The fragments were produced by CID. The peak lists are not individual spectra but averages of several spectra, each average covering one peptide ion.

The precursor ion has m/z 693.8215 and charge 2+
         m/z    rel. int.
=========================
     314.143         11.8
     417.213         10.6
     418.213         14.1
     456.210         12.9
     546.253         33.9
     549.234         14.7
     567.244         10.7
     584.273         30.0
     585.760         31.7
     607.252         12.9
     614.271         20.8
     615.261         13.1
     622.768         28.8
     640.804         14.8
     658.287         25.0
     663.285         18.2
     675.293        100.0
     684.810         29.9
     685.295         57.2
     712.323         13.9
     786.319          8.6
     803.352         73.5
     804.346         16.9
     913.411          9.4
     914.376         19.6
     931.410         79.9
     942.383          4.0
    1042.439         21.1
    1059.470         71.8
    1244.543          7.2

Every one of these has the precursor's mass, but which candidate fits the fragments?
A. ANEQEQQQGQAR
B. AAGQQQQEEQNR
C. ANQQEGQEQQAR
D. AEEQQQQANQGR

B, namely AAGQQQQEEQNR.

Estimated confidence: 99%
Labelled peaks: 417.213 y3, 546.253 y4, 675.293 y5, 803.352 y6, 931.410 y7, 1059.470 y8, 1244.543 y10, 622.768 y10^2, 658.287 y11^2, 456.210 b5, 584.273 b6, 712.323 b7, 786.319 y6-NH3, 913.411 y7-H2O, 914.376 y7-NH3, 1042.439 y8-NH3, 585.760 y9-NH3^2, 614.271 y10-NH3^2, 567.244 b6-NH3, 684.810 precursor-H2O^2, 685.295 precursor-NH3^2, 314.143 internal-GQQ, 804.346 y6 isotope